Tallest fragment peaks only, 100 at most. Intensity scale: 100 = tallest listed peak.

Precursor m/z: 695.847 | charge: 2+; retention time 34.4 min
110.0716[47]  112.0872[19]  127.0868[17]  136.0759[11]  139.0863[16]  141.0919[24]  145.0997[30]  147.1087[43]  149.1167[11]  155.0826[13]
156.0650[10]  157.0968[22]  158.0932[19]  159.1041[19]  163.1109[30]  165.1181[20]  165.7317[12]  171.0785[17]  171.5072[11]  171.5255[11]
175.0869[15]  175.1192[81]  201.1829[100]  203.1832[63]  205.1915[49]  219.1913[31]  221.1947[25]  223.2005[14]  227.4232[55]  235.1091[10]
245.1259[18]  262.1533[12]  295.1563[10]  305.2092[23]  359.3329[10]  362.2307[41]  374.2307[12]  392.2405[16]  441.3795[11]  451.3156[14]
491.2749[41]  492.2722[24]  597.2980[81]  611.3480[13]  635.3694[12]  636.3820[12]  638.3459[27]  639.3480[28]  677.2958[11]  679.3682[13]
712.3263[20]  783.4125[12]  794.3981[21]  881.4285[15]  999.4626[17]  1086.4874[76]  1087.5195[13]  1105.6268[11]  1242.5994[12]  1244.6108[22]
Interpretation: (itraq8)-SC(pam)LDSFTSR
ID confidence: moderate, 75%
Alternatives: something else - very weak, 25%
Observed mass: 1389.679 Da
Fragment annotation:
y5 597.30
y1 175.12
b4 794.40
y6 712.33
imm(R-NH3) 112.09
y1-NH3 158.09
y2-NH3 245.13
y8 999.46
b1 392.24
b5 881.43
b3 679.37
y2 262.15

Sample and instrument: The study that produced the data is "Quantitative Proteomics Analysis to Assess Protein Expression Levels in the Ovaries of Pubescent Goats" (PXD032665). Sample organism: Capra hircus. Sample details: strain: Anhui white goat; material: ovary; itraq mix: prepubertal and pubertal ovaries. Proteins were subjected to digestion with trypsin. Acquisition was done on Q Exactive HF.